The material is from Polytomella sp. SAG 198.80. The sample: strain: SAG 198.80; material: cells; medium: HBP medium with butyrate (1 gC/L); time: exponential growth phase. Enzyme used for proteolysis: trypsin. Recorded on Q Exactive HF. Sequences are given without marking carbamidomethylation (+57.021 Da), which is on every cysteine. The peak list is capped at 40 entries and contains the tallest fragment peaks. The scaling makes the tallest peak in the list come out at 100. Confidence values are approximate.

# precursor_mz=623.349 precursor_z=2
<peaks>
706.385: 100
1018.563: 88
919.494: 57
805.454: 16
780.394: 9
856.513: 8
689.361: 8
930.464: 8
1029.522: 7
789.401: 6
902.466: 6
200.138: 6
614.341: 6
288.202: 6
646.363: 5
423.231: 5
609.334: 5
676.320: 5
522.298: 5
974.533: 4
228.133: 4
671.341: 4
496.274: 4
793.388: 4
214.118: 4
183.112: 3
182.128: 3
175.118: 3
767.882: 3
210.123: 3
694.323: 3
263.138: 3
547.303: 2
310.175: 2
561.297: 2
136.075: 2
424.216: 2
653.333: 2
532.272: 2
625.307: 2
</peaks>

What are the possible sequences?
QVVNVPSFTVR, 0.99

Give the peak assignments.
[(706.385, "y6"), (1018.563, "y9"), (919.494, "y8"), (805.454, "y7"), (689.361, "y6-NH3"), (902.466, "y8-NH3"), (200.138, "a2"), (614.341, "p-H2O++"), (423.231, "b4-H2O"), (609.334, "y5"), (522.298, "y4"), (228.133, "b2"), (214.118, "internal-VN"), (175.118, "y1"), (210.123, "b2-H2O"), (310.175, "b3-NH3"), (424.216, "b4-NH3"), (532.272, "internal-PSFTV")]

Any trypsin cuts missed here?
No.

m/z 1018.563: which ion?
Identity of m/z 1018.563: y9 - the last 9 residues (VNVPSFTVR), charge 1+.